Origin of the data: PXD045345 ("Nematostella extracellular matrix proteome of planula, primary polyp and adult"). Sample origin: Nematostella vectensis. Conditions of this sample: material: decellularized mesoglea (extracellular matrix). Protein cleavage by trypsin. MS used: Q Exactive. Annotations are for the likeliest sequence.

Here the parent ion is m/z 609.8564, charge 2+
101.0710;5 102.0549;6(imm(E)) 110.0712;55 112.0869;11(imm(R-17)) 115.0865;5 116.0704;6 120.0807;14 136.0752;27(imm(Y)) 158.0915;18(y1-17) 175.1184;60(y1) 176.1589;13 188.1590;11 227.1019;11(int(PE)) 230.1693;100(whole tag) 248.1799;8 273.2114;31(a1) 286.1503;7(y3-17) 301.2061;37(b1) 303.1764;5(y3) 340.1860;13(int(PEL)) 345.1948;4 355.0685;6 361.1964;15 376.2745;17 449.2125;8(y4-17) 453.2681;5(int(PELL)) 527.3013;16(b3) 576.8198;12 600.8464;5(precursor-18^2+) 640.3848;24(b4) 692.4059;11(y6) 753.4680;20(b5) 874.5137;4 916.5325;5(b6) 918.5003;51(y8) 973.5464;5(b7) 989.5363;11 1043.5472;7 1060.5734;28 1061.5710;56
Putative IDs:
1) [+229.1629]-APELLYGAR - secure, 99%
Elemental formula: C53[13C]4H92N13[15N]O15; Precursor mass error: +0.9 ppm; Share of listed intensity explained: 63%; Bond coverage: 7 of 8; Neutral mass: 1217.698 Da